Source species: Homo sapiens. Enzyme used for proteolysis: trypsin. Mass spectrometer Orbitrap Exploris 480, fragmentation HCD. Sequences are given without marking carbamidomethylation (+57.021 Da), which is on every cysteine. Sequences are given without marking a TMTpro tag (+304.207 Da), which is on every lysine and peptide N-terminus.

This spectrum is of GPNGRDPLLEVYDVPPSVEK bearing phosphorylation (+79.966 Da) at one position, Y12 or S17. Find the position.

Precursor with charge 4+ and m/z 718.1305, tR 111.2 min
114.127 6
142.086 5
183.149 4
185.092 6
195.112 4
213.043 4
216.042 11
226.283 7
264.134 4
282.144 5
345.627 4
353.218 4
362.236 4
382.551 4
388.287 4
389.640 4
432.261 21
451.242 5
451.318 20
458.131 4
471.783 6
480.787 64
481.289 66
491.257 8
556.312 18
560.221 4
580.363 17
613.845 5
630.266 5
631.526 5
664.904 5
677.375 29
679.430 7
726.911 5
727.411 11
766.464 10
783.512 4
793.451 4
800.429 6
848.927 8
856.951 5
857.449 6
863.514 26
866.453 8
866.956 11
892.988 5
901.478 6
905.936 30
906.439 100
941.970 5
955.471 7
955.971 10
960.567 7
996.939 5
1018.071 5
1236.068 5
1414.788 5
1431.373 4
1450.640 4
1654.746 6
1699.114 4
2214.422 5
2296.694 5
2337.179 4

Position of the modification: Y12. Written out: GPNGRDPLLEVY[Phospho]DVPPSVEK. y6++ at 480.787, y5 at 863.514 and b13++ at 905.936 will fit Y12 but will not fit S17.

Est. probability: 99%
Fragment assignments:
185.092 int(PS)
195.112 int(PP)
216.042 Imm-Y(ph)
264.134 int(PPS-H2O)
282.144 int(PPS)
362.236 b1
432.261 y5++
451.242 b6++
451.318 y1
458.131 int(VY[Phospho]D)
471.783 y6-H2O++
480.787 y6++
481.289 y6++ iso1
491.257 b7-NH3++
556.312 b8++
580.363 y2
677.375 b10++
679.430 y3
726.911 b11++
766.464 y4
863.514 y5
901.478 b6
905.936 b13++
955.471 b14++
955.971 b14++ iso1
960.567 y6